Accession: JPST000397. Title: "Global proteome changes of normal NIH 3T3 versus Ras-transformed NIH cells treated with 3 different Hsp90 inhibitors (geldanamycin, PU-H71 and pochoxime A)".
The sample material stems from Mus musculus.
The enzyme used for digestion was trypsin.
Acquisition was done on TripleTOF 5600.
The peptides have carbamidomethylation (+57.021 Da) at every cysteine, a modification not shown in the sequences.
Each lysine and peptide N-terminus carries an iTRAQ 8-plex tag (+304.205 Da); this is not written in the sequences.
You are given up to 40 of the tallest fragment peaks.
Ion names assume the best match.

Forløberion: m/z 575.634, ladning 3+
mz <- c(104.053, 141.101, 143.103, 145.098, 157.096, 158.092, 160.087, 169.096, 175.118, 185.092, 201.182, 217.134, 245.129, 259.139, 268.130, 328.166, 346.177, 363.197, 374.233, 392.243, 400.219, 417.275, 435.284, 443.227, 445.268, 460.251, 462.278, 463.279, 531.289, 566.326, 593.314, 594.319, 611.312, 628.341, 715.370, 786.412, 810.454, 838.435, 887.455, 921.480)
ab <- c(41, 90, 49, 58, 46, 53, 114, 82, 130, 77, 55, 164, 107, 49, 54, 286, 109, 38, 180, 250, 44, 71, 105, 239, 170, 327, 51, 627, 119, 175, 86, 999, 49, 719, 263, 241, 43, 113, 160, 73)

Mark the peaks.
175.118	y(1) +R
363.197	y(3) +ST
460.251	y(4) +P
531.289	y(5) +A
628.341	y(6) +P
715.370	y(7) +S
786.412	y(8) +A
887.455	y(9) +T
392.243	b(1) +S
463.279	b(2) +A
594.319	b(3) +M
838.435	b(5) +PF
158.092	y(1)-17
259.139	y(2)-17
443.227	y(4)-17
611.312	y(6)-17
445.268	b(2)-18
921.480	b(6)-18
435.284	a(2)
566.326	a(3)
141.101	internal PA-28
157.096	internal SP-28
169.096	internal PA
185.092	internal SP
217.134	internal PF-28
245.129	internal PF
328.166	internal PFT-18
346.177	internal PFT
104.053	immonium M

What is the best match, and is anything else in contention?
SAMPFTASPAPSTR - high, 99%